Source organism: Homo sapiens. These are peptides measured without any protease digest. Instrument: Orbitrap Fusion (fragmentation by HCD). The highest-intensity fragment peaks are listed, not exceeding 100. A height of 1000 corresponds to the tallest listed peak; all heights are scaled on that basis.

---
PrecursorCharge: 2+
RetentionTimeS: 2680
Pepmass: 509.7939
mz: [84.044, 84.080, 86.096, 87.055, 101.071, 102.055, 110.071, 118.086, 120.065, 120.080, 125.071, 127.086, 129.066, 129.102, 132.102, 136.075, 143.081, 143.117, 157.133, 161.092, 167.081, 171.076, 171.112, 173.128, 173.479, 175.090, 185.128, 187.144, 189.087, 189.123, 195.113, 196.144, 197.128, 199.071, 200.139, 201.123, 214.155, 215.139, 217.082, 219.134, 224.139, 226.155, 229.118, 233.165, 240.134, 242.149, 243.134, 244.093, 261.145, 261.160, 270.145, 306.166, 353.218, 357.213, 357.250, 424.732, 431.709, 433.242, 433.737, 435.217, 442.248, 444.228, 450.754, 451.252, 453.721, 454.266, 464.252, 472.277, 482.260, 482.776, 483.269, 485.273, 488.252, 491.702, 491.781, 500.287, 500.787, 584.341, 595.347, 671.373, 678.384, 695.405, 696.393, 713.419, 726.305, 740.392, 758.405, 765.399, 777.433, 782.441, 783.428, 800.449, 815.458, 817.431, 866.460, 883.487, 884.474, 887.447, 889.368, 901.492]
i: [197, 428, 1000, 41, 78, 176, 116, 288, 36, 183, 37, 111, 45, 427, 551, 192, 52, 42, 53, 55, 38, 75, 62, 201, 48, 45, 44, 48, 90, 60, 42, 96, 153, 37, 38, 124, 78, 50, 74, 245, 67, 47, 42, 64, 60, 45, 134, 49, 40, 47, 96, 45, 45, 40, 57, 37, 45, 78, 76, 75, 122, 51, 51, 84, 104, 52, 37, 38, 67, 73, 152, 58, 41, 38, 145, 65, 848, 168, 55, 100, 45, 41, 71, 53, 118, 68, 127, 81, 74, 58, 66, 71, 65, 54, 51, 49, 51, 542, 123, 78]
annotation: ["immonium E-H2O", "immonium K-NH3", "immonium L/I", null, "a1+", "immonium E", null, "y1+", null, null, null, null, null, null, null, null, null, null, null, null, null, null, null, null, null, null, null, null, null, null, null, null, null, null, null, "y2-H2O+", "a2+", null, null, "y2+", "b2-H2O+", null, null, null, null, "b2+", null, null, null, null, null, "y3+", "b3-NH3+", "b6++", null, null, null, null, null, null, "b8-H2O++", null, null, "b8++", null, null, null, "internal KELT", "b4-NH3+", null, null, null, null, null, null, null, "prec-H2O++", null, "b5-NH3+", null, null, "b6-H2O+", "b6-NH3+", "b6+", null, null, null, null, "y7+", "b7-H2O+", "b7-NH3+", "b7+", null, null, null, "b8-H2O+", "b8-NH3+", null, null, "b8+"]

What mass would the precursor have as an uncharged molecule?
It is 1017.573 Da, since (m/z − 1.00728) × 2 gives that value.

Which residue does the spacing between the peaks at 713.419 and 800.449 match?
A difference of 87.030 is observed; it matches serine (S), residue mass 87.032.

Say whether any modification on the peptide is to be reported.
No reportable modification.

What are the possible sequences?
QLKELTSTV (prob. 95%)
Likely interfering peptide: KLDQVSSEI [z=2] - y1+ 132.102, y2+ 261.145, b4+ 485.273, b5+ 584.341, b6+ 671.373, b7+ 758.405, b8+ 887.447